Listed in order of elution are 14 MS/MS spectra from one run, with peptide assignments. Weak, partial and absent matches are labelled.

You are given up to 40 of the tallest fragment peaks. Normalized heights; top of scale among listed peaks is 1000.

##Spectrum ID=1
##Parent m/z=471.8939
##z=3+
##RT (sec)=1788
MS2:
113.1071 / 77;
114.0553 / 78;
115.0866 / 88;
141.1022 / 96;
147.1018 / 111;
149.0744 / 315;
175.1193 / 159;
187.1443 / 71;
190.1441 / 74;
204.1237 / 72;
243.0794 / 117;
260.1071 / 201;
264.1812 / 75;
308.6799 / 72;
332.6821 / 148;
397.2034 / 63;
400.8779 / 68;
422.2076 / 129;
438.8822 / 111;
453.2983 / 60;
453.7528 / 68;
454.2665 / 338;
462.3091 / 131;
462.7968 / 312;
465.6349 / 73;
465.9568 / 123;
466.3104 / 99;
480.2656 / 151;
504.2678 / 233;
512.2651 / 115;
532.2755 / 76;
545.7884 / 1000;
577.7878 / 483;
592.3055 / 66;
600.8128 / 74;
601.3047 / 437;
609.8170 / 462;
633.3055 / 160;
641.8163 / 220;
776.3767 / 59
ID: not identified

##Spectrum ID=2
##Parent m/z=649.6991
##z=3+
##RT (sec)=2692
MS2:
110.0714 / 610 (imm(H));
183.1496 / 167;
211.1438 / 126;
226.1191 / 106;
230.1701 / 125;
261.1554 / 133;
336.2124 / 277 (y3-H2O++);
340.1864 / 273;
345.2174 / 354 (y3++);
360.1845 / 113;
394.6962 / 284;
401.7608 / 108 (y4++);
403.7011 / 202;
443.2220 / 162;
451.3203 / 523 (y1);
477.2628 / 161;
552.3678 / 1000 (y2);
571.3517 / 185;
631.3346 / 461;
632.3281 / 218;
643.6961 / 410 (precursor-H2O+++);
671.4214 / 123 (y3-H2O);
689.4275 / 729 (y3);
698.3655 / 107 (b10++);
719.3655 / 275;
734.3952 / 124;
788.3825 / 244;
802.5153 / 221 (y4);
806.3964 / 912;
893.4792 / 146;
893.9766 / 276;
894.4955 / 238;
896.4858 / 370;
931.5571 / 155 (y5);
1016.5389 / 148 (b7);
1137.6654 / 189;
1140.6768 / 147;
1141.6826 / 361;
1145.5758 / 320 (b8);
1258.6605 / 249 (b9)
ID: [TMTpro]-GENQSPVELHTK[TMTpro] [highly likely]

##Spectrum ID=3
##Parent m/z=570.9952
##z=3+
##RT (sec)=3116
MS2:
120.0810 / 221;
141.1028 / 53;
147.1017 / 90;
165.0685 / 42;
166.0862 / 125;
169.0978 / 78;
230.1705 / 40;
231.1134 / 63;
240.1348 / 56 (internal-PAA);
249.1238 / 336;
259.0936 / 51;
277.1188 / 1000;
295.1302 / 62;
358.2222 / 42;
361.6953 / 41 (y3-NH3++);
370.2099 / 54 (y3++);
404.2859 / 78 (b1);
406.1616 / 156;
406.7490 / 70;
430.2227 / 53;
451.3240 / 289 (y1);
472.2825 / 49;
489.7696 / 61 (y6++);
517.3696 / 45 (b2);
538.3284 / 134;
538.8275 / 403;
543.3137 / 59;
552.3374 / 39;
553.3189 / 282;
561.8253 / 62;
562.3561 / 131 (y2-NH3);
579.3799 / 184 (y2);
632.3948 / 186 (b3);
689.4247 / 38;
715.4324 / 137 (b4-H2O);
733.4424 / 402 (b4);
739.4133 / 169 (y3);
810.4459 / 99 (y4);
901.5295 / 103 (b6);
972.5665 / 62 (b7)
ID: [TMTpro]-VLDTPAAC[Carbamidomethyl]QK[TMTpro] [almost certain]

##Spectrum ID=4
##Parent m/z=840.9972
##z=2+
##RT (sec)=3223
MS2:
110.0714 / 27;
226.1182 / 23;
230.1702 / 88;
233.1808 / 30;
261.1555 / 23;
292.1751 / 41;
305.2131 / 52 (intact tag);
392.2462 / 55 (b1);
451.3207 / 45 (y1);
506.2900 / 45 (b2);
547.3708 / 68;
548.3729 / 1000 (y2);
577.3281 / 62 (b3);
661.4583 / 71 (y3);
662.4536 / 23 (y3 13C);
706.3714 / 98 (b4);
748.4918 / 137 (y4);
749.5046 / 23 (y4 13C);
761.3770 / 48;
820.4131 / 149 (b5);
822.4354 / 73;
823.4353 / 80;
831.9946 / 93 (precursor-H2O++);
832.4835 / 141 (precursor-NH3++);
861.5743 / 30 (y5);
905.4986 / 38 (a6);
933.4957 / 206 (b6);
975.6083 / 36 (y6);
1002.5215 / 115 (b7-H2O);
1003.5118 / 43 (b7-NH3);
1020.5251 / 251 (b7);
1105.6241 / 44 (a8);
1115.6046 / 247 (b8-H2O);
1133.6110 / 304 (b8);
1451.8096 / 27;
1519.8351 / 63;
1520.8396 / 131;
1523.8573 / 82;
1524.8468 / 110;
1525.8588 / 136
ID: [TMTpro]-SNAENISIPK[TMTpro] [almost certain]

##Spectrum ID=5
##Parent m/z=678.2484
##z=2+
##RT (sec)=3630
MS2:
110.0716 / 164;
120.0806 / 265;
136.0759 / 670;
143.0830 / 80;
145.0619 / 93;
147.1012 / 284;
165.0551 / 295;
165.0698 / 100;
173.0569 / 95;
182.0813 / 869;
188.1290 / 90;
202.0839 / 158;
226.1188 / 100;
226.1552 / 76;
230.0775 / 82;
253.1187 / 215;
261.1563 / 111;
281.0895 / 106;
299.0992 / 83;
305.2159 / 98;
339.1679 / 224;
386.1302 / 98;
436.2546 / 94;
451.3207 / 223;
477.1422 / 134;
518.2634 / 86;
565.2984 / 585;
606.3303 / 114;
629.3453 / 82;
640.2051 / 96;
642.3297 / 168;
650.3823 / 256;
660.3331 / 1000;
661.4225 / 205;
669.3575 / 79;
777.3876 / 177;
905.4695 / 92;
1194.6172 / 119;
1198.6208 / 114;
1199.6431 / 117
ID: unassigned

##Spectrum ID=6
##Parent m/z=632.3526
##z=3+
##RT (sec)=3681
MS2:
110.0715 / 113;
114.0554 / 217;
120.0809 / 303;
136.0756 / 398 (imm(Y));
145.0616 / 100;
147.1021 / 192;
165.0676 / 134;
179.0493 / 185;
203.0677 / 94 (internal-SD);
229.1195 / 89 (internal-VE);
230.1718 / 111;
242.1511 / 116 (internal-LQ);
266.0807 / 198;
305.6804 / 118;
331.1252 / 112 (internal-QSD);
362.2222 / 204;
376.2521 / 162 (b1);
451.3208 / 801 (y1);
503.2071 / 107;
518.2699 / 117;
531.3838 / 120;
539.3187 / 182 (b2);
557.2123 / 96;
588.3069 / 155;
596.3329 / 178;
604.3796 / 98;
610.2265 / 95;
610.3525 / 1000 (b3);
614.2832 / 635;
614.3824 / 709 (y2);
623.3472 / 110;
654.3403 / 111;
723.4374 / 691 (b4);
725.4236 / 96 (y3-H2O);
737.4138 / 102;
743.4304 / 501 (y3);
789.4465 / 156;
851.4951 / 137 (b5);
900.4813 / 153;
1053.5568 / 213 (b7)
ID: [TMTpro]-AYALQSDVEYK[TMTpro] [almost certain]

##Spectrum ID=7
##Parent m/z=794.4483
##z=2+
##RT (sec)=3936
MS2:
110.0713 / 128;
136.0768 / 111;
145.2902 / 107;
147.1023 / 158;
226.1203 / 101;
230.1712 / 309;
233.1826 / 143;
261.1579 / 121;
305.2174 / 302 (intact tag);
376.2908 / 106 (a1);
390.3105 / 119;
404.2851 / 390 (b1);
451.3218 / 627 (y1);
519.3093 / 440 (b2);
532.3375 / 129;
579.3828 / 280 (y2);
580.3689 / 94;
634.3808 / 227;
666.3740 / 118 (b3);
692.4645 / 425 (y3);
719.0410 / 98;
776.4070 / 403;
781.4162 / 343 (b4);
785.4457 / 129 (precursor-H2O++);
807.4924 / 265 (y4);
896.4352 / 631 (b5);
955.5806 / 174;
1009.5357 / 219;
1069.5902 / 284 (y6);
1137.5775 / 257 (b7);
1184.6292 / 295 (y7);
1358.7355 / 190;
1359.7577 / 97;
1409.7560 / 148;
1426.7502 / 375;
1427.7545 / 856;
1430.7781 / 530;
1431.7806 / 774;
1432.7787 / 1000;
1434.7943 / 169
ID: [TMTpro]-VDFDDIQK[TMTpro] [almost certain]

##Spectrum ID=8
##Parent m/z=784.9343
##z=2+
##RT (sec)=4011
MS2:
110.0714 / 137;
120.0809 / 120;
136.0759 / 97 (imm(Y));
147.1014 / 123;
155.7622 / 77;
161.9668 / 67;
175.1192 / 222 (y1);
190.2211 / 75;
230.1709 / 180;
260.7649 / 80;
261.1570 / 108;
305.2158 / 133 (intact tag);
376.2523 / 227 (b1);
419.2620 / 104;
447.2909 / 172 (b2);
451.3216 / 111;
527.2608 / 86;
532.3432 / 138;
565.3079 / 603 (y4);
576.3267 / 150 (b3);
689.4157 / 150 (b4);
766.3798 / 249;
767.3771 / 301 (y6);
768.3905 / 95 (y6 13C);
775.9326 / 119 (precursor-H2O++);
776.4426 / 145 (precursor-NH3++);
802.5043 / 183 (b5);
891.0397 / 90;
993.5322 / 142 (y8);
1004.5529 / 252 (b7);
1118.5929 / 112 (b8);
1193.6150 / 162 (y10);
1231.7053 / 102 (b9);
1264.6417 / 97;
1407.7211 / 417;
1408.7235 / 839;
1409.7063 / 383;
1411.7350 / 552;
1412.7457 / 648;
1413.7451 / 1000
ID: [TMTpro]-AAEILSDNIYR [almost certain]

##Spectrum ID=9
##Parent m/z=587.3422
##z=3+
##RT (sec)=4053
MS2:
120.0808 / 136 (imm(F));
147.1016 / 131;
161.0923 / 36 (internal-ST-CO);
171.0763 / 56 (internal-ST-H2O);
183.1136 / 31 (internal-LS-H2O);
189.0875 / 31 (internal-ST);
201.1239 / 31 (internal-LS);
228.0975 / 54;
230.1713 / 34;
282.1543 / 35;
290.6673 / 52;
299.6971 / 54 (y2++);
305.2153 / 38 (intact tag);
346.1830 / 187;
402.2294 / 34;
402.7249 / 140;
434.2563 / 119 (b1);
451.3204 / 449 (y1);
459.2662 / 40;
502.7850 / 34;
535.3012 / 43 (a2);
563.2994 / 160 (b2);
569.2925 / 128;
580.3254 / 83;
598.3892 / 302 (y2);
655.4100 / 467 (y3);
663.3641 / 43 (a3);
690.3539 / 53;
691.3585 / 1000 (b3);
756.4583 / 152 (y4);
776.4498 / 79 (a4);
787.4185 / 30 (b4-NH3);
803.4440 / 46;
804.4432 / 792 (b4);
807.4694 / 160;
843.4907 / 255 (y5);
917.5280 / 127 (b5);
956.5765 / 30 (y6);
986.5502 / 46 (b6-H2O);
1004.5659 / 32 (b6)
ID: [TMTpro]-EEQLLSTGFK[TMTpro] [almost certain]

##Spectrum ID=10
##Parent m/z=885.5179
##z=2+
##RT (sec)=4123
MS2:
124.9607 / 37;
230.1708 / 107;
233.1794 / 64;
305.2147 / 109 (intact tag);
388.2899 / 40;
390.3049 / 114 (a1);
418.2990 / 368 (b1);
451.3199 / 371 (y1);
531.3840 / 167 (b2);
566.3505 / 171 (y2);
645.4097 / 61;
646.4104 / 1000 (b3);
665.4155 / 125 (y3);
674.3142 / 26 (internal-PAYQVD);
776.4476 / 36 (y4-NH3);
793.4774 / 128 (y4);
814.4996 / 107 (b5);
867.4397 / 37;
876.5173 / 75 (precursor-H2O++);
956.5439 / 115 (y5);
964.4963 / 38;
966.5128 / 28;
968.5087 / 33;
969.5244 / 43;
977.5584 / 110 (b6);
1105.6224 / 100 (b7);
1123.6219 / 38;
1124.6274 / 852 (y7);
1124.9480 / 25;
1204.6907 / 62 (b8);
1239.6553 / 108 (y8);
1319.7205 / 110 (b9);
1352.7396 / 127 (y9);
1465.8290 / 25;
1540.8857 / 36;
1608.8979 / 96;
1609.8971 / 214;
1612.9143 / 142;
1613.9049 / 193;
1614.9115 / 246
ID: [TMTpro]-ILDPAYQVDK[TMTpro] [almost certain]

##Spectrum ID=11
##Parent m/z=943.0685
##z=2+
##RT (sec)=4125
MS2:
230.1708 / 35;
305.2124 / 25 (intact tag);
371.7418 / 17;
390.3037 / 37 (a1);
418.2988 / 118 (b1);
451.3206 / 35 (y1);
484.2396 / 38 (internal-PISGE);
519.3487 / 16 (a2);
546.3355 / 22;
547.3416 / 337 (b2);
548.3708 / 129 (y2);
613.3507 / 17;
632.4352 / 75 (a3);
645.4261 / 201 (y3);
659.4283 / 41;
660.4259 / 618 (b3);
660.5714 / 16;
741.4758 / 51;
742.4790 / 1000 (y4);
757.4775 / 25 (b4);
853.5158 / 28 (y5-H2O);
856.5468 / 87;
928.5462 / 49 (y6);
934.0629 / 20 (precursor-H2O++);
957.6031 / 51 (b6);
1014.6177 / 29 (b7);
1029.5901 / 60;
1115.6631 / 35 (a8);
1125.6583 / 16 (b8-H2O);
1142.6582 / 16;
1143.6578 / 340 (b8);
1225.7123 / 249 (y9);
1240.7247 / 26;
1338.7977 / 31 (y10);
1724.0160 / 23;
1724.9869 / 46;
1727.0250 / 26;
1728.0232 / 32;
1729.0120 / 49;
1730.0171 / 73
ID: [TMTpro]-LEIPISGEPPPK[TMTpro] [almost certain]

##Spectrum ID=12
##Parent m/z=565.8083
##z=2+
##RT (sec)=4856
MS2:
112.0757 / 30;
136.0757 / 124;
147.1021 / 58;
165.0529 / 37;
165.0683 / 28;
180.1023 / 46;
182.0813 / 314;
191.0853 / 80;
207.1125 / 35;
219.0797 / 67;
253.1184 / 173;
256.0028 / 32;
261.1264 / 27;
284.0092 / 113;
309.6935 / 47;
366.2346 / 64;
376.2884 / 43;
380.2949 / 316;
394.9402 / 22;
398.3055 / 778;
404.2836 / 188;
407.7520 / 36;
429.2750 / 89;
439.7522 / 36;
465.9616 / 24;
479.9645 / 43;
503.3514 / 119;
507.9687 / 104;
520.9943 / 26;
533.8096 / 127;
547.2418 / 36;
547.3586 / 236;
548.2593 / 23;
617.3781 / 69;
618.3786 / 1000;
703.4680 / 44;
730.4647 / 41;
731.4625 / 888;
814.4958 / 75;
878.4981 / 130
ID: none found

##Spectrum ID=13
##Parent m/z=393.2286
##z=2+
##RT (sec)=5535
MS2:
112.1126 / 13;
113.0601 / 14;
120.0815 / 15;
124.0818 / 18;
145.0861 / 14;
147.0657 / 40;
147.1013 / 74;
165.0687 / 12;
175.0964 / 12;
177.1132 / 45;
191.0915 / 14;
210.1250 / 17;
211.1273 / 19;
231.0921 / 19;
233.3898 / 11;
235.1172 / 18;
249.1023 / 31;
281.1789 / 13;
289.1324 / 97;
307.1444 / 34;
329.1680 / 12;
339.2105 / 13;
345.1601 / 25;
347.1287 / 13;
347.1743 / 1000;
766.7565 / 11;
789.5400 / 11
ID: not identified

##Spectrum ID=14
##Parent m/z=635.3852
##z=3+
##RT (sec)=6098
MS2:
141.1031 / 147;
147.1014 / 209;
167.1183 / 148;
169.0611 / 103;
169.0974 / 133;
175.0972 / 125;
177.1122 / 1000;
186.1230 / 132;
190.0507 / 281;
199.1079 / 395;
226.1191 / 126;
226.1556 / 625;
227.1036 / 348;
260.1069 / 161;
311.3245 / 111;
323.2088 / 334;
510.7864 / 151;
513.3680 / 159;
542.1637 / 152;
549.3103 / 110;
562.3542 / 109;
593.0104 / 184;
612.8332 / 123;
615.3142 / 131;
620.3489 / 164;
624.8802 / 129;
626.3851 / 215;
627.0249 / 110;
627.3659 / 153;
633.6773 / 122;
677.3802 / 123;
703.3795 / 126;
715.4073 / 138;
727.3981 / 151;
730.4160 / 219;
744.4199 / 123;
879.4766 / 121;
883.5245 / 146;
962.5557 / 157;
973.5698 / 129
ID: unidentified

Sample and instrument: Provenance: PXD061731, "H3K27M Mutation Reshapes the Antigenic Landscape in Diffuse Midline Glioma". Sample organism: Homo sapiens. The study asks how the H3K27M histone mutation shapes HLA class I peptide presentation in paediatric diffuse midline glioma. Patient-derived H3K27M-mutant cell lines and isogenic lines with the mutant allele knocked out were profiled by immunopeptidomics, basal and after IFN-gamma stimulation. This subset holds the untreated BT245 parental and knockout samples, each as two acetonitrile fraction pools. Cell pellets lysed in CHAPS buffer; HLA-I complexes immunoprecipitated with W6/32 on magnetic protein A beads; acid elution, C18 cleanup, stepwise acetonitrile fractions pooled into three pools; nanoLC C18 90-min gradient, Orbitrap Exploris 480 DDA, HCD. Experimental condition: strain: BT245; material: cells; genotype: H3K27M mutant (parental); health: diffuse midline glioma, H3K27-altered; treatment: untreated; medium: tumour stem medium; extract: HLA class I immunoprecipitation (W6/32). Cleavage enzyme: trypsin. Tandem mass spectra were obtained on Orbitrap Exploris 480 by means of HCD fragmentation.